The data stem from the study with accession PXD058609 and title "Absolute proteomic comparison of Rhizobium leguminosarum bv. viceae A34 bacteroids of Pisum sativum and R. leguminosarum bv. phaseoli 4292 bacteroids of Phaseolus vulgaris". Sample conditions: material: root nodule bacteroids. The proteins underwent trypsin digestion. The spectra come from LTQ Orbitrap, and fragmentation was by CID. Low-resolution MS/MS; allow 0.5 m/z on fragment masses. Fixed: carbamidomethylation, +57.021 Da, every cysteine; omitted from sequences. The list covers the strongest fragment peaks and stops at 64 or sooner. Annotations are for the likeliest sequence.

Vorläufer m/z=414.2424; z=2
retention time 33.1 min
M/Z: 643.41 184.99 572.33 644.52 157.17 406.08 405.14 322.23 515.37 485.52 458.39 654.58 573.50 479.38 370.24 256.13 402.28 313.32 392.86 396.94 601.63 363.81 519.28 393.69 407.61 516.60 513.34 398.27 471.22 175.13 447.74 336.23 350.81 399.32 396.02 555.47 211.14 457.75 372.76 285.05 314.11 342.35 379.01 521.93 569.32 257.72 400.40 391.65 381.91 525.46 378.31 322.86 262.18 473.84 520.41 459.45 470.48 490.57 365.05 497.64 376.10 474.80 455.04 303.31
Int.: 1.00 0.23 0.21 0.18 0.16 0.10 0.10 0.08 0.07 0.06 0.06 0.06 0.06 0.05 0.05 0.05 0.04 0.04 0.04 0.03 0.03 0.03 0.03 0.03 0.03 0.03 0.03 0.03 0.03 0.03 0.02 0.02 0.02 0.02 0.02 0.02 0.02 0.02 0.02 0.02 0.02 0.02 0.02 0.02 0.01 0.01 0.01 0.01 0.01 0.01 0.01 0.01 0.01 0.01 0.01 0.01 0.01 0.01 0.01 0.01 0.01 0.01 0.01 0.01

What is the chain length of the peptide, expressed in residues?
The peptide is 9 residues long.

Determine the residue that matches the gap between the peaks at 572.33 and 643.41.
The difference is 71.08, which corresponds to alanine (A), residue mass 71.04.

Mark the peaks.
175.13: y1
458.39: y4
515.37: y5
572.33: y6
643.41: y7
322.23: y7^2+
184.99: b2
256.13: b3
313.32: b4
370.24: b5
157.17: a2 or y1-H2O
405.14: p-H2O^2+
406.08: p-NH3^2+
459.45: y4 iso1
573.50: y6 iso1
644.52: y7 iso1

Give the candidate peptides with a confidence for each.
AIAGGPVSR (prob. 99%)

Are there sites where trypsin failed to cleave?
Count: 0.

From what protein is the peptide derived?
Microcystinase C (E0H31_10695, A0A8G2MTC9, Rhizobium leguminosarum), residues 57 to 65 (shared; other genes: 1).

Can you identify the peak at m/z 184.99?
What appears at m/z 184.99 is b2, namely the first 2 residues (AI), charge 1+.

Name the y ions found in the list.
y1, y4, y5, y6 and y7.